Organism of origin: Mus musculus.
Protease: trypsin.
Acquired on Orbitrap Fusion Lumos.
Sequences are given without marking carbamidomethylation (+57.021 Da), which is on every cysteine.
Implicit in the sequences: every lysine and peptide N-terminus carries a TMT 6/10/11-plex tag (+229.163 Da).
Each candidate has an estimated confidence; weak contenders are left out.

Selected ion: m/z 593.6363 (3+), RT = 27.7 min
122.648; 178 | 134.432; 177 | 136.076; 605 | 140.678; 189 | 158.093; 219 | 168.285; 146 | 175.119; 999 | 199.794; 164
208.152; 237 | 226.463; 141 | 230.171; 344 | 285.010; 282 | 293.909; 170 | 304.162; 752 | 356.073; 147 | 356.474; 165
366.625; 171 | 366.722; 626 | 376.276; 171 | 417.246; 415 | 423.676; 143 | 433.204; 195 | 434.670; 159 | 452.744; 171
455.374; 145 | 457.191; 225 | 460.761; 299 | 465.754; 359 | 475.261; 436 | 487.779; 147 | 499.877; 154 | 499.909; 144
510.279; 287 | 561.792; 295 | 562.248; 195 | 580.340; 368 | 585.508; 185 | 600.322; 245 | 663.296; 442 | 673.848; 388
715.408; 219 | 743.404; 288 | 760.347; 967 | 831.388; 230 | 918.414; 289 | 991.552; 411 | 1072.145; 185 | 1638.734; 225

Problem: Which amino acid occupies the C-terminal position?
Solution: R, that is, arginine.

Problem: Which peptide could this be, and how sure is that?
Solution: RGPGYTSAPTEEER
Reliability: 0.99

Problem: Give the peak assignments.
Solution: 136.076 is Imm-Y | 158.093 is y1-NH3 | 175.119 is y1 | 230.171 is cleaved tag | 304.162 is y2 | 433.204 is y3 | 457.191 is internal PTEE | 465.754 is b7-H2O++ | 510.279 is b8++ | 562.248 is y4 | 580.340 is b4-NH3 | 600.322 is b10-H2O++ | 663.296 is y5 | 673.848 is b11++ | 743.404 is b5-NH3 | 760.347 is y6 | 831.388 is y7 | 918.414 is y8

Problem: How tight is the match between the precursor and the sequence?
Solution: The calculated m/z is 593.6339, so the error is +4.1 ppm.

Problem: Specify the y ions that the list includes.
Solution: y1, y2, y3, y4, y5, y6, y7 and y8.

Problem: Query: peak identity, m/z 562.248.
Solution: Peak m/z 562.248 -> y4: the last 4 residues (EEER), charge 1+.